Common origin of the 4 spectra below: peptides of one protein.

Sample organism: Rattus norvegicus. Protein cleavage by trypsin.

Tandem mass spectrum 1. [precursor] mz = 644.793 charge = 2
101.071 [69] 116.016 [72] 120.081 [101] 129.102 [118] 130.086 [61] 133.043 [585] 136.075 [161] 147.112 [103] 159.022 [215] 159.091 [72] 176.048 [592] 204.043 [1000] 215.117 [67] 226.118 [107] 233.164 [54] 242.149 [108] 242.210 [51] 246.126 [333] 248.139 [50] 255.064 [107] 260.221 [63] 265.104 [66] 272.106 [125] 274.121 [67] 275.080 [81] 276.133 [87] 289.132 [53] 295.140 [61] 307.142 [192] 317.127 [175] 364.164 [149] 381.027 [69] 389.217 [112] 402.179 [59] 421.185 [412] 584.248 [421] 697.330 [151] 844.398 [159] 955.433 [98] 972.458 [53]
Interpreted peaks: 147.112 [y1 +K] | 307.142 [y2 +C[+57.0215]] | 364.164 [y3 +G] | 421.185 [y4 +G] | 584.248 [y5 +Y] | 697.330 [y6 +I] | 844.398 [y7 +F] | 972.458 [y8 +Q] | 204.043 [b1 +[+43.0058]-C[+57.0215]] | 317.127 [b2 +I] | 129.102 [y1-H2O] | 130.086 [y1-NH3] | 955.433 [y8-NH3] | 176.048 [a1] | 289.132 [a2] | 242.149 [internal IQ] | 248.139 [internal QF-CO] | 275.080 [internal GGC[+57.0215]] | 276.133 [internal QF] | 389.217 [internal IQF] | 101.071 [imm Q] | 120.081 [imm F] | 133.043 [imm C(cam)] | 136.075 [imm Y]
Leading candidate: [+43.0058]-C[+57.0215]IQFIYGGC[+57.0215]K
Probability correct: 90%

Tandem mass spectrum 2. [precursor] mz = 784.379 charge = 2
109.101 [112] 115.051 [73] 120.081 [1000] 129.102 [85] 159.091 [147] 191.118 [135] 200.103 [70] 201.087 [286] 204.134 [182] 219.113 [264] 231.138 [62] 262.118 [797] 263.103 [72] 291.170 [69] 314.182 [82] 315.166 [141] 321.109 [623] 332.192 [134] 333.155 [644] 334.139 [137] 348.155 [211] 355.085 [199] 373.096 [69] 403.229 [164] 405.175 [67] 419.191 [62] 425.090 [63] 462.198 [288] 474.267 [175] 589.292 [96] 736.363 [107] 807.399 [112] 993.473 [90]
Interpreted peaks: 204.134 [y2 +GK] | 332.192 [y3 +Q] | 403.229 [y4 +A] | 474.267 [y5 +A] | 589.292 [y6 +D] | 736.363 [y7 +F] | 807.399 [y8 +A] | 993.473 [y9 +W] | 115.051 [b1 +[+43.0058]-A] | 262.118 [b2 +F] | 333.155 [b3 +A] | 462.198 [b4 +E] | 129.102 [y1-H2O] | 314.182 [y3-H2O] | 315.166 [y3-NH3] | 191.118 [internal FA-CO] | 200.103 [internal AQ] | 201.087 [internal AE] | 219.113 [internal FA] | 263.103 [internal FD] | 334.139 [internal AFD] | 348.155 [internal FAE] | 405.175 [internal AFDA] | 120.081 [imm F] | 159.091 [imm W]
Leading candidate: [+43.0058]-AFAELWAFDAAQGK
Probability correct: 90%

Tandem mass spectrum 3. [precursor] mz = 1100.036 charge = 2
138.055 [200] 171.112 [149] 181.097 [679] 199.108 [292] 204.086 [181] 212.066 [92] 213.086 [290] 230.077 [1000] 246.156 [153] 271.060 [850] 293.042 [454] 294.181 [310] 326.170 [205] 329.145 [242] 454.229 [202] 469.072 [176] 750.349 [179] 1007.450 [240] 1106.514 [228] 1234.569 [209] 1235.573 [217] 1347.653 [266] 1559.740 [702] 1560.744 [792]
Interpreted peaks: 246.156 [y2 +AR] | 750.349 [y6] | 1007.450 [y8 +QE] | 1106.514 [y9 +V] | 1234.569 [y10 +Q] | 1347.653 [y11 +I] | 1559.740 [y13 +PD] | 230.077 [b2 +DN] | 329.145 [b3 +V] | 212.066 [b2-H2O] | 326.170 [internal LPD] | 454.229 [internal PDIQ] | 1235.573 [y10 M+1] | 1560.744 [y13 M+1]
Leading candidate: DNVPTLPDIQVQENFNEAR
Probability correct: 99%

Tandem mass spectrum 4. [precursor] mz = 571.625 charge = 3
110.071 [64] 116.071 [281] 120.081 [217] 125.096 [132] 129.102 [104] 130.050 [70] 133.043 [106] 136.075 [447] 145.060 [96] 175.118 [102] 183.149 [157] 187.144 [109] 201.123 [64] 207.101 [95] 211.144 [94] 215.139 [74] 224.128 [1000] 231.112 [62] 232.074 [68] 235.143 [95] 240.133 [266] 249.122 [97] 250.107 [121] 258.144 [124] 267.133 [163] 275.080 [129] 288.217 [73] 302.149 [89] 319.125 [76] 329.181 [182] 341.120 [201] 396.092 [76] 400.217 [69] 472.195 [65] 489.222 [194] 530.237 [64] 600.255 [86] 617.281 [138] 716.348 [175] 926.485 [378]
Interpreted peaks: 175.118 [y1 +R] | 489.222 [y4 +GPC[+57.0215]] | 617.281 [y5 +Q] | 716.348 [y6 +V] | 926.485 [y8 +PI] | 145.060 [b1 +[+43.0058]-T] | 258.144 [b2 +I] | 329.181 [b3 +A] | 400.217 [b4 +A] | 472.195 [y4-NH3] | 600.255 [y5-NH3] | 240.133 [b2-H2O] | 133.043 [imm C(cam)]
Leading candidate: [+43.0058]-TIAAC[+57.0215]NLPIVQGPC[+57.0215]R
Probability correct: 90%

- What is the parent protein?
  Protein AMBP (Ambp, Q64240).

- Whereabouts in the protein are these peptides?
  DNVPTLPDIQVQENFNEAR (20-38), TIAACNLPIVQGPCR (282-296), AFAELWAFDAAQGK (297-310), CIQFIYGGCK (311-320).

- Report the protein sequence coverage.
  Sequence coverage: 58/349 residues, 17%.